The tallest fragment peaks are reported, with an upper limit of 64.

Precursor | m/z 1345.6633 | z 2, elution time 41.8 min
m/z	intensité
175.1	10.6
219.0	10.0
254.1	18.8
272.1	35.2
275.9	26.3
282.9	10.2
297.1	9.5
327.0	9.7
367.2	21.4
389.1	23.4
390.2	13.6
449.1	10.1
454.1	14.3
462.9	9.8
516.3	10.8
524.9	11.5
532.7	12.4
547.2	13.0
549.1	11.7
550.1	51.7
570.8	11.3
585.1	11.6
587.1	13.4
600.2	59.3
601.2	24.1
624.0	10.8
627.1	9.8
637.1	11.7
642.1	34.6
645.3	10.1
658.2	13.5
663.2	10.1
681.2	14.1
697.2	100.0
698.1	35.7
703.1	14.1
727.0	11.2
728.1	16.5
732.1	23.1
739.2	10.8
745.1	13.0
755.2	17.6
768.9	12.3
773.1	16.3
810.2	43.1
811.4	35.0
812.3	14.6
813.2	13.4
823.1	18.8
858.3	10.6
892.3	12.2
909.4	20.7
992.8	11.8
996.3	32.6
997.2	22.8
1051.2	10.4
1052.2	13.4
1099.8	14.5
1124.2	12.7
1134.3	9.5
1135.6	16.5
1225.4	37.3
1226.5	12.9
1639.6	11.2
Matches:
* LGTLC(cam)DLYDTLSITQSVIFC(cam)NTR (confident)
Chemical formula: C116H188N30O39S2
Theoretical neutral mass: 2689.3091 Da
Precursor error: +1.1 ppm
Matched intensity: 53%
Measured neutral mass: 2689.312 Da
Order taken from the database: L1-T3, L4-L7, Y8-D9, T10-I13, T14-Q15, C20-N21
Peak annotations:
  697.2 y5
  550.1 y4
  810.2 y6
  1225.4 y10
  698.1 y5+i
  272.1 b3
  811.4 y14-H2O^2
  642.1 b6-H2O
  996.3 y8
  275.9 y2
  997.2 y8+i
  367.2 b4-H2O
  909.4 y7
  254.1 b3-H2O
  755.2 b7-H2O
  773.1 b7
  745.1 a7
  1226.5 y10+i
  1124.2 y9 or a10
  892.3 y7-NH3
  1639.6 y14
  175.1 y1
  1051.2 b9
  1134.3 b10-H2O

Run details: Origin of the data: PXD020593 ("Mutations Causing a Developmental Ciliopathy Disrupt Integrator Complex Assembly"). The study's record names Drosophila melanogaster and Homo sapiens. Nuclear extracts, anti-FLAG agarose immunoprecipitation, S-Trap digestion with trypsin; nanoLC-MS/MS on C18 PepMap column, Orbitrap Fusion, positive mode top-speed DDA with ion-trap CID MS/MS, label free. Experimental condition: strain: S2. Digestion enzyme: trypsin. Instrument | Orbitrap Fusion. Fragment tolerance: 0.5 m/z.